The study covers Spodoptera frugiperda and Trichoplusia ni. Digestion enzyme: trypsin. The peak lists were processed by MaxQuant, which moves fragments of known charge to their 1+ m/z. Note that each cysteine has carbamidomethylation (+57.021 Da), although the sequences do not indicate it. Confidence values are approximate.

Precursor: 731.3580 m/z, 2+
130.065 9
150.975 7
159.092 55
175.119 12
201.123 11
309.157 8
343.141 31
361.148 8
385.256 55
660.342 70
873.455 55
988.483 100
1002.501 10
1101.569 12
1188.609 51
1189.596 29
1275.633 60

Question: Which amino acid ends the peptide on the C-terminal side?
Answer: That is arginine (R).

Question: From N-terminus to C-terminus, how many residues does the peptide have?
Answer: Number of residues: 14.

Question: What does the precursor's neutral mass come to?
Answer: Neutral mass = 2 × (m/z − 1.00728) = 1460.701 Da.

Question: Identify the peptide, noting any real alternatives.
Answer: WSSLDNVNSGAGVR
Confidence: near certain, 99%
Alternative assignments: none

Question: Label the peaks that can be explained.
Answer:
175.12 y1
660.34 y7
873.46 y9
988.48 y10
1101.57 y11
1188.61 y12
1275.63 y13
361.15 b3
343.14 b3-18
201.12 internal-SL
159.09 imm W